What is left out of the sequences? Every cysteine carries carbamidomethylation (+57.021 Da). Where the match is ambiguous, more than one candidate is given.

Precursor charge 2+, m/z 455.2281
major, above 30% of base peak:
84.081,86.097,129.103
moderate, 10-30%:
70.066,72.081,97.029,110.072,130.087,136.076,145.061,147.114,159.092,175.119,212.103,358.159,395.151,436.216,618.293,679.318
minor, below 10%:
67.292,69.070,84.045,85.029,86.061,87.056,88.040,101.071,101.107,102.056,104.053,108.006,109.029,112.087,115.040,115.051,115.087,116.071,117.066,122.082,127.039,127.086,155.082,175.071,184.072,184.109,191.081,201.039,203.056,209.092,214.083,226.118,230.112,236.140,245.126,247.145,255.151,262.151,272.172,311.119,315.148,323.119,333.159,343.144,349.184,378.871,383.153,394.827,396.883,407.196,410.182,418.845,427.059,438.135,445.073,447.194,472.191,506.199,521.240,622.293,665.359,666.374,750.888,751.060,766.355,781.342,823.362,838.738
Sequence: KYPNMEK - 95%
Formula: C40H64N10O12S | Precursor mass error: -1.0 ppm | Share of listed intensity explained: 40% | Cleavages seen: 4 of 6 | Taxon: Plasmodium falciparum | Measured neutral mass: 908.442 Da
Annotation: y1-H2O (129.103) | imm K-NH3 (84.081) | imm P (70.066) | y5 (618.293) | y1 (147.114) | imm Y (136.076) | y1-NH3 (130.087) | imm E (102.056) | y3 (407.196) | imm E-H2O (84.045) | imm M (104.053) | y4 (521.240) | a1 (101.107) | imm N (87.056)

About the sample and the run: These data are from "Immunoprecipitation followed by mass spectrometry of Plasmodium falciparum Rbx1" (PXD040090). The sample derives from Plasmodium falciparum 3D7. Protein cleavage by trypsin. Instrument and fragmentation method: Q Exactive HF, HCD.